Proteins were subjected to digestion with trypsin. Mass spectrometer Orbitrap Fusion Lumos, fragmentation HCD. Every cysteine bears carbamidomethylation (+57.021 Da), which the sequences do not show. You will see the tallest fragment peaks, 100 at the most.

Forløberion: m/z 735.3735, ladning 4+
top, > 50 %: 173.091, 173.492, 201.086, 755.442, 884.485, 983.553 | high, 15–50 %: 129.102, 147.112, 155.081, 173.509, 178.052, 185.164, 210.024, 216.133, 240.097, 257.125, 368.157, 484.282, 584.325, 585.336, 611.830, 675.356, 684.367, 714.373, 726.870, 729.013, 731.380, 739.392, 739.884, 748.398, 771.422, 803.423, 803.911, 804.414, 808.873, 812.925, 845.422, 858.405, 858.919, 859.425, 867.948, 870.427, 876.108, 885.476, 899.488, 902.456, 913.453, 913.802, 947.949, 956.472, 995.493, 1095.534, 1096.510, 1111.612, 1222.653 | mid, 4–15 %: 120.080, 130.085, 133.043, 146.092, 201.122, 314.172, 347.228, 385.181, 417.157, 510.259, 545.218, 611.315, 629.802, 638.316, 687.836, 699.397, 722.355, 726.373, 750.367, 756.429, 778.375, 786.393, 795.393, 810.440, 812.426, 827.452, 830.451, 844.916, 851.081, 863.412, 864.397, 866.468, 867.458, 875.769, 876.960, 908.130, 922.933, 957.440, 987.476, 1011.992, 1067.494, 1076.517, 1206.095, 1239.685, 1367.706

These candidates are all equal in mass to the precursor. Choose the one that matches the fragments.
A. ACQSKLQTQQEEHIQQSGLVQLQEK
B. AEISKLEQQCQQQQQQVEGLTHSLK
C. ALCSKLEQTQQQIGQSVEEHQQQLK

B
Matched b and y ions: 2 for A, 22 for B and 3 for C.

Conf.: 99%
Labelled peaks:
* 173.091 = a2
* 201.086 = b2
* 884.485 = y8
* 755.442 = y7
* 983.553 = y9
* 129.102 = y1-H2O
* 956.472 = y16 2+
* 257.125 = internal QQ
* 739.884 = y13-NH3 2+
* 876.108 = y22 3+ isotope
* 804.414 = y14-NH3 2+ isotope
* 585.336 = y5
* 867.948 = y15-NH3 2+
* 803.911 = y14-NH3 2+
* 1111.612 = y10
* 675.356 = y12-H2O 2+
* 484.282 = y4
* 147.112 = y1
* 899.488 = b8
* 739.392 = y13-H2O 2+
* 611.830 = y11-NH3 2+
* 216.133 = internal SK
* 803.423 = y14-H2O 2+
* 913.453 = y23 3+
* 812.925 = y14 2+ isotope
* 947.949 = y16-NH3 2+
* 748.398 = y13 2+
* 684.367 = y12 2+
* 1222.653 = y11-NH3
* 771.422 = b7
* 786.393 = b13 2+
* 1239.685 = y11
* 1011.992 = y17-NH3 2+
* 385.181 = internal QQQ
* 314.172 = b3
* 201.122 = internal IS
* 812.426 = y14 2+
* 417.157 = internal QQC
* 875.769 = y22 3+
* 722.355 = b12 2+
* 130.085 = y1-NH3
* 133.043 = imm. C(cam)
* 866.468 = y8-H2O
* 867.458 = y8-NH3
* 1367.706 = y12
* 347.228 = y3